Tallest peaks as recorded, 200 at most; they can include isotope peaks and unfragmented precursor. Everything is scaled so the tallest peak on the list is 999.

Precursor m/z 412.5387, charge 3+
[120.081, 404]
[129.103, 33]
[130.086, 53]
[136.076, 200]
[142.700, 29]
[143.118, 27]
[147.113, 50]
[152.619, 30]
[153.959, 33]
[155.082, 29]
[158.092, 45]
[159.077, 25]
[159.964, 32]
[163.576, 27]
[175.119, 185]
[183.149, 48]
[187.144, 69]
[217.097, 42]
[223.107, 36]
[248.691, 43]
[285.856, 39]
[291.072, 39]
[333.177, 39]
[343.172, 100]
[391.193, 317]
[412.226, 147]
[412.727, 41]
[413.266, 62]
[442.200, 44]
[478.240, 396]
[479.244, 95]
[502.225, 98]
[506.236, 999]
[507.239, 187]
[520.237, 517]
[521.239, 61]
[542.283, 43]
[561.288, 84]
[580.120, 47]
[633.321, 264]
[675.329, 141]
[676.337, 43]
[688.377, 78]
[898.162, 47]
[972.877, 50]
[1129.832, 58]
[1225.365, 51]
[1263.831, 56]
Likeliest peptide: REGYPLESER - 99%
Modified residues: none; Calculated mass: 1234.5942 Da; Precursor mass error: +0.0 ppm; Cleavages seen: 6 of 9; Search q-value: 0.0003; From protein: Photosynthetic reaction center subunit H (THSYN_31405, A0A2K8UJT6); Organism: Candidatus Thiodictyon; Order not shown by the fragments: R1-G3, S8-E9
Explained peaks: 136.076 (Imm-Y) | 158.092 (y1-NH3) | 163.576 (b3-NH3^2) | 175.119 (y1) | 343.172 (b3) | 391.193 (y3) | 478.240 (a4) | 479.244 (a4 isotope) | 502.225 (y4-H2O) | 506.236 (b4) | 507.239 (b4 isotope) | 520.237 (y4) | 521.239 (y4 isotope) | 633.321 (y5)

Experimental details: In terms of species, the sample is from Candidatus Thiodictyon syntrophicum str. Cad16. The proteins were cleaved with trypsin. Recorded with HCD fragmentation (instrument: Q Exactive).